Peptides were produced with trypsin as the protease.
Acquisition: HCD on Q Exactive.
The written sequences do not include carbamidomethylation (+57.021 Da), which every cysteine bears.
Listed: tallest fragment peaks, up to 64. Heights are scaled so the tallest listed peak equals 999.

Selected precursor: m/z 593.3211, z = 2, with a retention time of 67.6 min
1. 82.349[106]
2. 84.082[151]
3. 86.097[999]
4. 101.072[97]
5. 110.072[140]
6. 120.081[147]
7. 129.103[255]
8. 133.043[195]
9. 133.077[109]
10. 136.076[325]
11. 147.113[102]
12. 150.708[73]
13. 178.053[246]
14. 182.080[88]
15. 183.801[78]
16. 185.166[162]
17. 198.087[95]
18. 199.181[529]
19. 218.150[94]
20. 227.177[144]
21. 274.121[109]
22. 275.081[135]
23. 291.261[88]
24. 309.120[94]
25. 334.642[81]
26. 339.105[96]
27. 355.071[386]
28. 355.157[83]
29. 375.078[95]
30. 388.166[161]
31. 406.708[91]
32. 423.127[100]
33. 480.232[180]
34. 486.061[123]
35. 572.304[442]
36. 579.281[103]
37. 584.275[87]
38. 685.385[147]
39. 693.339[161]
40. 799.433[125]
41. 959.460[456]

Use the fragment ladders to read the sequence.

The precursor at m/z 593.3211 with charge 2+ has a neutral mass of 1184.628 Da.

y series from the C-terminal end, starting value H2O + H+ (19.018):
y1 147.113: +128.095 = K
y2 218.150: +71.037 = A
y? 572.304: +354.154 = residues not identified by this step
y? 685.385: +113.081 = L/I
y? 799.433: +114.048 = N
y? 959.460: +160.027 = C(+57.02)
Last y ion to whole peptide (MH+): 226.17 = tentatively L/I + L/I

Reading, N- to C-terminus: <gap 226.17>CNL<gap 354.154>AK (unresolved stretches are given as masses). L is written for L/I.

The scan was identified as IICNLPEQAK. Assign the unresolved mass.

226.17 = II (calculated 226.168)
354.154 = PEQ (calculated 354.154)
The peptide's calculated mass is 1184.622 Da.

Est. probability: 99%
Ions assigned: 84.08 imm. K-NH3 | 86.10 imm. L/I | 101.07 imm. Q | 129.10 y1-H2O | 133.04 imm. C(cam) | 147.11 y1 | 199.18 a2 | 218.15 y2 | 227.18 b2 | 274.12 internal IC | 275.08 internal CN | 388.17 internal ICN | 480.23 y8++ | 572.30 y5 | 685.39 y6 | 799.43 y7 | 959.46 y8